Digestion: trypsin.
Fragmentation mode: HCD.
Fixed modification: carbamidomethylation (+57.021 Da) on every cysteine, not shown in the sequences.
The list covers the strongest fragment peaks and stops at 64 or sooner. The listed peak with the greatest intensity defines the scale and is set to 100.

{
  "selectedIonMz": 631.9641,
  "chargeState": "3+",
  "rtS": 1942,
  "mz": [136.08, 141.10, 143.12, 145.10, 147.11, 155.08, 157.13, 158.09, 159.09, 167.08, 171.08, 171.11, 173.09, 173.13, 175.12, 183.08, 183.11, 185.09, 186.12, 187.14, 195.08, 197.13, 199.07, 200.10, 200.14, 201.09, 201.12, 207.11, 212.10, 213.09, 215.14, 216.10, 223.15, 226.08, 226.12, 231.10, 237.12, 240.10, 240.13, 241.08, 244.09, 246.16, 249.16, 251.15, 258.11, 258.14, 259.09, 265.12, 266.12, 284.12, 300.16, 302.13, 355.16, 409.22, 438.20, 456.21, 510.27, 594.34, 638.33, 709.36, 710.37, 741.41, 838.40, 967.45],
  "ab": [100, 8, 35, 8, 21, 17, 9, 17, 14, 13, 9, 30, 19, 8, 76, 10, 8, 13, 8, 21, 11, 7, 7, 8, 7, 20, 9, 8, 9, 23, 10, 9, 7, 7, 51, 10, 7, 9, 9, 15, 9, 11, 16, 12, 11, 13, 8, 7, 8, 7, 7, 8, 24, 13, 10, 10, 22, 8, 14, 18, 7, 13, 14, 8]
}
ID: VAETPQETAEEAQTYAR (confidence 99%)
Bonds covered: 10 of 16 | Precursor neutral mass: 1892.870 Da | Order taken from the database: V1-A2, T4-A9
Ions assigned:
136.08,immonium Y
143.12,a2
158.09,y1-NH3
171.11,b2
175.12,y1
246.16,y2
284.12,int(AET-H2O)
300.16,b3
302.13,int(AET)
355.16,int(PQE)
409.22,y3
456.21,int(ETPQ)
510.27,y4
638.33,y5
709.36,y6
838.40,y7
967.45,y8